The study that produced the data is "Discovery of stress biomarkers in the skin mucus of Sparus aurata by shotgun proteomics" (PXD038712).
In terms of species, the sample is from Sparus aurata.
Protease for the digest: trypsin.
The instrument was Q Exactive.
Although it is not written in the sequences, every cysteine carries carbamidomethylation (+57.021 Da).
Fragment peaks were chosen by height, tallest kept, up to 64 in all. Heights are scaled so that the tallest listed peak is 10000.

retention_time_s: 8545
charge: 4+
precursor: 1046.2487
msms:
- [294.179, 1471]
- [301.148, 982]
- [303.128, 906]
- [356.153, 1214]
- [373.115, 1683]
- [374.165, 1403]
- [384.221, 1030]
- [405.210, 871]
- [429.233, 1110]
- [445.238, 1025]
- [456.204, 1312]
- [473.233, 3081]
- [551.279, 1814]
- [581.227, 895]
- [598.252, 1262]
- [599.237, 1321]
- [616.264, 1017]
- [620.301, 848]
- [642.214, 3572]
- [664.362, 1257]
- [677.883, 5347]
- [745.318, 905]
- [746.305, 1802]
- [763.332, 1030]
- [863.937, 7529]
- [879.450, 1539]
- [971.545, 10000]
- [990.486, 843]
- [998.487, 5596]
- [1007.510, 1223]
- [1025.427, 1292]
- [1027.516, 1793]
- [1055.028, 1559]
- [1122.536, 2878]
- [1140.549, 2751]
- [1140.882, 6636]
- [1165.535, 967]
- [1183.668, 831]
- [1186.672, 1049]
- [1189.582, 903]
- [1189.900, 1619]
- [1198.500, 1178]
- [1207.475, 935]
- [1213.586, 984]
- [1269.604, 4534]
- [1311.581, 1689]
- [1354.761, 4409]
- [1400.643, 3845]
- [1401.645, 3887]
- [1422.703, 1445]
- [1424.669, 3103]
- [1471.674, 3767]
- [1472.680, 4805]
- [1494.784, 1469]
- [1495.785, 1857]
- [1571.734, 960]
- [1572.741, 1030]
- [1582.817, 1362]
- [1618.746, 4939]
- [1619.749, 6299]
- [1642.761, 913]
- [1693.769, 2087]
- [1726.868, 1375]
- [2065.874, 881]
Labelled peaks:
y3 405.210
y9 971.545
y11 1186.672
y13 1354.761
y13^2+ 677.883
y16 1726.868
y16^2+ 863.937
y19^2+ 998.487
y20^2+ 1055.028
y30^3+ 1140.549
b3 303.128
b7 616.264
b8 763.332
y8-17^2+ 429.233
b7-18 598.252
b7-17 599.237
b8-18 745.318
b8-17 746.305
internal DPC 373.115
internal PASK 384.221
internal PGDPCD 642.214
y30^3+ isotope 1140.882
Matches:
#1 SNTGGQAFPQCVFDHWQILPGDPCDPASKPGIVVTETR (90%)
Modifications: only the fixed ones
Elemental formula: C183H277N51O58S2
Error: -1.9 ppm
Backbone bonds with an ion: 10 of 37
Measured neutral mass: 4180.966 Da